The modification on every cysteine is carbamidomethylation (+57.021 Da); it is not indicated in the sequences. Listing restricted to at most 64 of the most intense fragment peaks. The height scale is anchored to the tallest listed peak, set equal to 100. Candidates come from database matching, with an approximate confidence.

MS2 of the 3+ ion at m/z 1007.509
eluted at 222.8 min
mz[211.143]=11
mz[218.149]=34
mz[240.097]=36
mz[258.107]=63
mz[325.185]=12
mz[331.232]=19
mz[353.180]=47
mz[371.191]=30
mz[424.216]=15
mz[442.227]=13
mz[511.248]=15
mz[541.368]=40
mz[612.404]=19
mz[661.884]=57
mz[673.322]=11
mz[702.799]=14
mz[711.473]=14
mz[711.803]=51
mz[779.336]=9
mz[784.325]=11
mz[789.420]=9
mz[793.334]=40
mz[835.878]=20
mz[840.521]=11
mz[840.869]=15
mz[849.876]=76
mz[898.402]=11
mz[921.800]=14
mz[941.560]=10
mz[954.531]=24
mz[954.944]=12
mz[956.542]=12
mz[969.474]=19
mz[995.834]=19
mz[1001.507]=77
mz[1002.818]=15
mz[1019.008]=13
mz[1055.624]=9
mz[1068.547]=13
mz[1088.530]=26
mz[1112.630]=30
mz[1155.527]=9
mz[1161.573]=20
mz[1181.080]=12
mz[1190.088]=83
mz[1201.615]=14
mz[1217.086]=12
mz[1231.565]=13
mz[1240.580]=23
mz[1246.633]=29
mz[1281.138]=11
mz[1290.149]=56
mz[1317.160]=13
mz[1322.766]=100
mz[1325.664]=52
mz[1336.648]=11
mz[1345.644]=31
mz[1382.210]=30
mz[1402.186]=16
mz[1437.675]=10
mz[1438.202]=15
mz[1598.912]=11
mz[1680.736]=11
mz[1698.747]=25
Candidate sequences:
1) EQLASLGGEVVGEDYLPLGNTEVAPIIAK, carrying a potassium ion in place of a proton (+37.956 Da) at an undetermined site (0.90)
Observed mass: 3019.505 Da
Assignments:
int. LP 211.143
y2 218.149
b2-H2O 240.097
b2 258.107
y3 331.232
b3-H2O 353.180
b3 371.191
b4-H2O 424.216
b4 442.227
b5-H2O 511.248
y5 541.368
y6 612.404
y13++ 661.884
y7 711.473
y8 840.521
y9 941.560
y18++ 969.474
parent-H2O+++ 1001.507
y19++ 1019.008
y20++ 1068.547
y11 1112.630
y22++ 1161.573
y23-H2O++ 1181.080
y23++ 1190.088
y24++ 1246.633
y25-H2O++ 1281.138
y25++ 1290.149
y26-NH3++ 1317.160
y13 1322.766
y26++ 1325.664
y27++ 1382.210
y15 1598.912
b16-H2O 1680.736
b16 1698.747

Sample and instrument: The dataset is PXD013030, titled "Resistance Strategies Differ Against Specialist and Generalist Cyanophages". Experimental condition: organism: Synechococcus; treatment: cyanophage infection. enzyme=trypsin. Spectra from Q Exactive, fragmentation method HCD.